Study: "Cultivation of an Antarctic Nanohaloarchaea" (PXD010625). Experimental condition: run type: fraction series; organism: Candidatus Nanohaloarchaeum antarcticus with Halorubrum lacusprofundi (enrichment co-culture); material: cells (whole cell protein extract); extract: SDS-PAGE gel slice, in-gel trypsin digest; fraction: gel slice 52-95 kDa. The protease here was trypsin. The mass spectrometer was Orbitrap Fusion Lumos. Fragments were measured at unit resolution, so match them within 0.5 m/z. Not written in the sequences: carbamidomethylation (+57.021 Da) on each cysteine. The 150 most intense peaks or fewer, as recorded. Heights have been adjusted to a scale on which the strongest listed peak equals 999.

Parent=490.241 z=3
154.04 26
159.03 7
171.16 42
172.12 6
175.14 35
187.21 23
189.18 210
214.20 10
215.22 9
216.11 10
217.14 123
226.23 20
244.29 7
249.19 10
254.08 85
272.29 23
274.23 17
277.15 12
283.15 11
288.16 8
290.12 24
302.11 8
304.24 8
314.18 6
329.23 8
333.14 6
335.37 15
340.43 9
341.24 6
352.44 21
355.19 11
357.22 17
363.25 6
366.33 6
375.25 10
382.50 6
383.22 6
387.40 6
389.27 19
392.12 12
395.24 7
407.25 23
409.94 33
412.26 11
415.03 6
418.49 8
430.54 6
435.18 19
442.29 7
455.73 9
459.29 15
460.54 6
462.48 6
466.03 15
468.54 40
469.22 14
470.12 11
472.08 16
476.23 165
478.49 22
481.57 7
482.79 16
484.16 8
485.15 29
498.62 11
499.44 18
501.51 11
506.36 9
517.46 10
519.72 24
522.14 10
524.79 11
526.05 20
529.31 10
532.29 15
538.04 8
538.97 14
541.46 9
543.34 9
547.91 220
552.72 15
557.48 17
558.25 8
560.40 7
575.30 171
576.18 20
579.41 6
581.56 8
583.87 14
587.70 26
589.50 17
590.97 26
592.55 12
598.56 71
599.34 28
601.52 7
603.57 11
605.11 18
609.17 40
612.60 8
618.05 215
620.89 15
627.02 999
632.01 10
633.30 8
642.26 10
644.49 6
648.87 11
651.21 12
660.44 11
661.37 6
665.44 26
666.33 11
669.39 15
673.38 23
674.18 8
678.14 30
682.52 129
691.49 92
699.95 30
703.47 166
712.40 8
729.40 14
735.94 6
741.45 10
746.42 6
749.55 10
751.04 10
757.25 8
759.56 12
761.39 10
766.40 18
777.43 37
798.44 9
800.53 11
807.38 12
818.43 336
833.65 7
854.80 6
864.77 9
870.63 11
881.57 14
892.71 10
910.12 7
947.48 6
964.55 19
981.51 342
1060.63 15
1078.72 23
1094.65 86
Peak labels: y(1)+ at 175.14, a(2)+ at 189.18, b(2)+ at 217.14, y(2)+ at 290.12, y(5)++ at 352.44, y(6)++ at 409.94, y(3)+ at 476.23, y(8)++ at 547.91, y(4)+ at 575.30, y(4)+ 13C at 576.18, y(9)++ at 598.56, y(10)-H2O++ at 618.05, y(10)++ at 627.02, y(11)-H2O++ at 682.52, y(11)++ at 691.49, y(5)+ at 703.47, y(6)+ at 818.43, y(7)+ at 981.51, y(8)+ at 1094.65
Likeliest peptide: SEGTLYDKVWDR
How sure: 0.99
Backbone bonds with an ion: 11 of 11
Observed mass: 1467.701 Da